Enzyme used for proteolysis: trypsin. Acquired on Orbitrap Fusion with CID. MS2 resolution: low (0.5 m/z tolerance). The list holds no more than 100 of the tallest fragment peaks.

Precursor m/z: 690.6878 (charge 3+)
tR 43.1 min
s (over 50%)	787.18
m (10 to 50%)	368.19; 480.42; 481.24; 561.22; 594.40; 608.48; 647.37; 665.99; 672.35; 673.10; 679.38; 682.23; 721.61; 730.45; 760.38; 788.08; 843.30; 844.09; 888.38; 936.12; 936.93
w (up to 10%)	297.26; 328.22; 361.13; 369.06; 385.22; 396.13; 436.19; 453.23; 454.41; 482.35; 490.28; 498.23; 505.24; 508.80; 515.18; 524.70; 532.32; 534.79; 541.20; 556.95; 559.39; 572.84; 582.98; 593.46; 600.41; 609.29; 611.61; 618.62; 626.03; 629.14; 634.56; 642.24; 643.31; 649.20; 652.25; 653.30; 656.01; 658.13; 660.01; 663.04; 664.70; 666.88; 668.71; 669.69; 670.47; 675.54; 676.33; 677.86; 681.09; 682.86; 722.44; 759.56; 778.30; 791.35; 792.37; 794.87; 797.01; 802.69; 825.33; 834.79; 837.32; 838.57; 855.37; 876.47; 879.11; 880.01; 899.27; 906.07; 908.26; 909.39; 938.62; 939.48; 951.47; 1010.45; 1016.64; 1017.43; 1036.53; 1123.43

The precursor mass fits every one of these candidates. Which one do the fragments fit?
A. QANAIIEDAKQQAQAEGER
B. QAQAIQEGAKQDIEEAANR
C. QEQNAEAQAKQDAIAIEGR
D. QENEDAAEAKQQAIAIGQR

QANAIIEDAKQQAQAEGER (A).

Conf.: very high, 99%
Peak labels:
| m/z | ion |
|---|---|
| 361.13 | y3 |
| 368.19 | b4-NH3 |
| 369.06 | b4-NH3 iso1 |
| 385.22 | b4 |
| 481.24 | b5-NH3 |
| 482.35 | b5-NH3 iso1 |
| 490.28 | y4 |
| 498.23 | b5 |
| 561.22 | y5 |
| 594.40 | b6-NH3 |
| 608.48 | y11++ |
| 665.99 | y12++ |
| 672.35 | y6-NH3 |
| 730.45 | y13++ |
| 760.38 | y7 |
| 787.18 | y14++ |
| 791.35 | b15++ |
| 837.32 | b8-H2O |
| 843.30 | y15++ |
| 888.38 | y8 |
| 936.12 | y17++ |